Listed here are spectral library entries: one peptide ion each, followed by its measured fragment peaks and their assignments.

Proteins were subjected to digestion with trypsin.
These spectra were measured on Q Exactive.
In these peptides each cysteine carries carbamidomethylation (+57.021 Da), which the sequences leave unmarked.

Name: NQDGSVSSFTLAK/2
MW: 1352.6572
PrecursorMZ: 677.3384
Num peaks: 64
101.071 8 Imm-Q
115.051 22
120.081 17 Imm-F
129.066 8
129.103 29 y1-H2O
130.087 16 y1-NH3
132.077 100
136.076 30
147.113 29 y1
175.120 9
181.062 15
184.072 16
187.109 5 internal SV
187.145 8 internal TL-CO
197.129 9 internal TL-H2O
198.088 10
200.140 9 y2-H2O
209.056 36
215.139 27 internal TL
216.098 6
218.150 42 y2
226.083 64 b2-NH3
227.066 5
231.114 8 internal FT-H2O
242.078 7
243.110 29 b2
243.134 7
249.124 7 internal FT
252.099 9
282.074 9
304.130 7
313.152 6
318.146 7 internal SFT-H2O
323.099 12
324.083 18
331.234 27 y3
335.098 7
336.157 7 internal SFT
341.110 10 b3-NH3
341.146 6
353.110 7
358.136 10 b3
380.120 10
381.105 7
398.132 7 b4-NH3
405.178 21
423.189 17 internal SSFT
432.283 27 y4
450.127 8
451.230 5
518.263 9
555.221 7
579.353 17 y5
666.389 14 y6
735.382 31
753.417 61 y7
836.423 7
852.491 21 y8
853.480 8
950.468 7
996.546 18 y10
997.531 10
1111.572 20 y11
1112.558 12
P(correct): 0.99

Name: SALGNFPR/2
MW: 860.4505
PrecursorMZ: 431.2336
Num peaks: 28
110.072 7
112.087 4 Imm-R-NH3
120.081 23 Imm-F
129.010 3
129.102 19
130.086 5
131.082 65 a2
136.076 24
143.118 6
147.113 7
154.529 3
157.133 7
158.092 4 y1-NH3
158.965 7
159.077 27 b2
175.119 18 y1
176.107 3
221.130 4
249.098 4
255.145 30 y2-NH3
272.172 10 y2
344.979 4
402.213 7 y3-NH3
419.240 13 y3
533.284 7 y4
573.282 6 y5-NH3
590.304 100
703.386 42 y6
P(correct): 0.99